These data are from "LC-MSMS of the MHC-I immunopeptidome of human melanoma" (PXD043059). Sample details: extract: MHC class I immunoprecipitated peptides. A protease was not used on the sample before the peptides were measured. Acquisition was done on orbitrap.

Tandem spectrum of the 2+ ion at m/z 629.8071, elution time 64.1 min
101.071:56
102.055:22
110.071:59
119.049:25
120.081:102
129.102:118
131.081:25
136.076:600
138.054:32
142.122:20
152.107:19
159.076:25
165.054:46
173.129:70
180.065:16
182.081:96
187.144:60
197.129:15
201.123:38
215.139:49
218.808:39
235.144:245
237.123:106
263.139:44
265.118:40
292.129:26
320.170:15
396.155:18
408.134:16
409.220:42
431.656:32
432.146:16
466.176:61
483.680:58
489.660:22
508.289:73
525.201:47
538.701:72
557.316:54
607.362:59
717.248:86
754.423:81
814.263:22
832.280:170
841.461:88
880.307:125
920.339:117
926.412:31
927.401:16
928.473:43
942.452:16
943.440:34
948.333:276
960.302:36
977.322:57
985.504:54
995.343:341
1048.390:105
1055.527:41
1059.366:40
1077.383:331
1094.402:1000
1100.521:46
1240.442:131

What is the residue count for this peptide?
12 residues.

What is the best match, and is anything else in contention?
ASDGSSFVVARY (prob. 99%)

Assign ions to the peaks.
ion	m/z
F immonium	120.081
a2	131.081
Y immonium	136.076
b2	159.076
y1	182.081
y2-H2O	320.170
y3	409.220
y4	508.289
y5	607.362
y6	754.423
y7	841.461
y8	928.473
y9	985.504
y10	1100.521